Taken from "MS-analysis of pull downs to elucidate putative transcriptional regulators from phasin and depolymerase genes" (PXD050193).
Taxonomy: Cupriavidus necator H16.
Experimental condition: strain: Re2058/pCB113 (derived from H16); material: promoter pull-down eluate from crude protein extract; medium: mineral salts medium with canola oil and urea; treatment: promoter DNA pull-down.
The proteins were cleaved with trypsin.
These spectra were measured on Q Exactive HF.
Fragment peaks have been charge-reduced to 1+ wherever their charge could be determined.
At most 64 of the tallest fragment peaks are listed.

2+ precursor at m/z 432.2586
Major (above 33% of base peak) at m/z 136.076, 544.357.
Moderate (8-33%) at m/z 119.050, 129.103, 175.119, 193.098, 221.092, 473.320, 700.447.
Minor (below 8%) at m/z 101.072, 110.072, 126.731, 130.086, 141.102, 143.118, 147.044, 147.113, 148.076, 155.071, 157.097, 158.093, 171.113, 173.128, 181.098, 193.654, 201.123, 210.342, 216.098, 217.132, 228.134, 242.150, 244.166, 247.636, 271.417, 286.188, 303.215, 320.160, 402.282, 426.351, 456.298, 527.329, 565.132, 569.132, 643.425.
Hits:
* YGVAAVKR, confident
Modifications: none; Mass error: +0.2 ppm; Intensity explained: 83%; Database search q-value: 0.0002; Species: Cupriavidus necator; Precursor neutral mass: 862.503 Da; Residues whose order the peaks leave open: none
Identified fragments: y1 (175.119) | y2 (303.215) | y3 (402.282) | y4 (473.320) | y5 (544.357) | y6 (643.425) | y7 (700.447) | b2 (221.092) | b3 (320.160) | y1-NH3 (158.093) | y2-NH3 (286.188) | y4-NH3 (456.298) | y5-NH3 (527.329) | a2 (193.098) | int(GV-CO) (129.103) | int(VA-CO) (143.118) | int(GV) (157.097) | int(VA) (171.113) | int(GVA) (228.134) | int(VAA) (242.150) | imm(Y) (136.076)